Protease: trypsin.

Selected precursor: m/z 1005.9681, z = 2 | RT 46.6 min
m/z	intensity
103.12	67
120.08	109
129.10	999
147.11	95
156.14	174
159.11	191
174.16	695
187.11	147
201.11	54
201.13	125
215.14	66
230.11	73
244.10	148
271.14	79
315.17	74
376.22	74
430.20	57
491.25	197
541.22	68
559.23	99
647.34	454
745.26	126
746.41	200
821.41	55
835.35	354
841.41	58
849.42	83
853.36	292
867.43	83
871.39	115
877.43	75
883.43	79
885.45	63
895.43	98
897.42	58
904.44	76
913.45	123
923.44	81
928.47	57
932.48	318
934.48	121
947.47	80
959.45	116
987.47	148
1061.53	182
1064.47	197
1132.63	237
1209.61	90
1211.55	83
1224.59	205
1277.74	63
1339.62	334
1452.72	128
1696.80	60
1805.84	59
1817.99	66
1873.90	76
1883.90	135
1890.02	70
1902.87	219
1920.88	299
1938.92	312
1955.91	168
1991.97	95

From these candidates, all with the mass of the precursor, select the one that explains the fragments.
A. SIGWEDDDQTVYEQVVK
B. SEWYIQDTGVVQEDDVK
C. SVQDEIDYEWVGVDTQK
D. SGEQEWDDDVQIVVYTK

The answer is C, SVQDEIDYEWVGVDTQK. A count of matched b and y ions gives 0 for A, 0 for B, 13 for C and 0 for D.

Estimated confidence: near certain, 99%
Assigned peaks:
129.10	y(1)-H2O
159.11	a(2)
315.17	b(3)
376.22	y(3)
430.20	b(4)
491.25	y(4)
541.22	b(5)-H2O
559.23	b(5)
647.34	y(6)
746.41	y(7)
932.48	y(8)
1061.53	y(9)
1224.59	y(10)
1339.62	y(11)
1452.72	y(12)
1696.80	y(14)